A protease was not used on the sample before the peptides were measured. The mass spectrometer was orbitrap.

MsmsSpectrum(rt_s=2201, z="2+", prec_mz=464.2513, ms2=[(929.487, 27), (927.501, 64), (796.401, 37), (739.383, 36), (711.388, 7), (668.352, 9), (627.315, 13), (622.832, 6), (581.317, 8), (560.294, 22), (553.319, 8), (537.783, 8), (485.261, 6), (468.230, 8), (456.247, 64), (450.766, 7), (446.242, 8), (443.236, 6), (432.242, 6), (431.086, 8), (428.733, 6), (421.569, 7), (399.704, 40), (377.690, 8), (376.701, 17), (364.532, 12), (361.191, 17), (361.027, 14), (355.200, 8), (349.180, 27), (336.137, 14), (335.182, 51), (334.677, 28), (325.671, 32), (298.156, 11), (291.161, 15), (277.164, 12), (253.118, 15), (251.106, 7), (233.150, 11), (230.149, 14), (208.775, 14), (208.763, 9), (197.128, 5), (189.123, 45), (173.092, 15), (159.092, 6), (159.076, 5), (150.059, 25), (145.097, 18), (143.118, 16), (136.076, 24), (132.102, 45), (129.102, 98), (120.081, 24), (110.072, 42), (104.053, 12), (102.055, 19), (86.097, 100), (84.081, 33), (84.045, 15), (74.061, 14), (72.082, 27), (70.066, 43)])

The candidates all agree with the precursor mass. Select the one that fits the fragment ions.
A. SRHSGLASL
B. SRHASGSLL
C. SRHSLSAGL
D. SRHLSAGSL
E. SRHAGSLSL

Option: C; peptide: SRHSLSAGL.

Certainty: 90%
Explained peaks: [(86.097, "L/I immonium"), (110.072, "H immonium"), (132.102, "y1"), (189.123, "y2"), (291.161, "b5++"), (325.671, "b6-H2O++"), (334.677, "b6++"), (361.191, "b7-H2O++"), (468.230, "b4"), (553.319, "a5"), (581.317, "b5"), (668.352, "b6"), (711.388, "a7"), (739.383, "b7"), (796.401, "b8"), (927.501, "precursor")]